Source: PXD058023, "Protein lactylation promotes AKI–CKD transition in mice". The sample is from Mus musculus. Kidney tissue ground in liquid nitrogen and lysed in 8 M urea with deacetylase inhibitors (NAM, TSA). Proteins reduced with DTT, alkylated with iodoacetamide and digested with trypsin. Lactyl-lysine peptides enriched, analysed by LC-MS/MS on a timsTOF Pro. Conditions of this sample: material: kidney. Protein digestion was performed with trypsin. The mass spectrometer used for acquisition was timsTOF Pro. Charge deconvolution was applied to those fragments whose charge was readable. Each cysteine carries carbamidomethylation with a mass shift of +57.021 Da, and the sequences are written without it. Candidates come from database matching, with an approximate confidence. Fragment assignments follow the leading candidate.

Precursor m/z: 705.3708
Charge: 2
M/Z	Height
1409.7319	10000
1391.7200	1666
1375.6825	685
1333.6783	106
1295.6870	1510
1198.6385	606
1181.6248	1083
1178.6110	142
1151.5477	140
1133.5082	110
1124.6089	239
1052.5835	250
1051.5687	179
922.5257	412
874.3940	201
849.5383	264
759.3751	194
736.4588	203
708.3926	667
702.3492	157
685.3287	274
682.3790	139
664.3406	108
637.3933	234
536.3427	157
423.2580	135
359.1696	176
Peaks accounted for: 423.2580 y3 +YIK, 536.3427 y4 +L, 708.3926 y6 +GD, 922.5257 y7 +K(+86.04), 1051.5687 y8 +E, 1198.6385 y9 +F, 1295.6870 y10 +P, 359.1696 b3 +NPF, 702.3492 b5 +EK(+86.04), 759.3751 b6 +G, 874.3940 b7 +D, 1181.6248 y9-17, 685.3287 b5-17, 1133.5082 b9-17, 1409.7319 prec
Putative peptide: NPFEK(+86.04)GDLYIK
P(correct): 90%
Modified residues: hydroxyisobutyrylation on K5; Elemental formula: C66H100N14O20; Monoisotopic mass: 1408.7238 Da; Bonds covered: 8 of 10; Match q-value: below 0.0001; Protein: DnaJ homolog subfamily A member 2 (Dnaja2, Q9QYJ0); Location: 322-332; Species: Mus musculus; Neutral mass: 1408.727 Da; Order not fixed by the main ion series: Y9-K11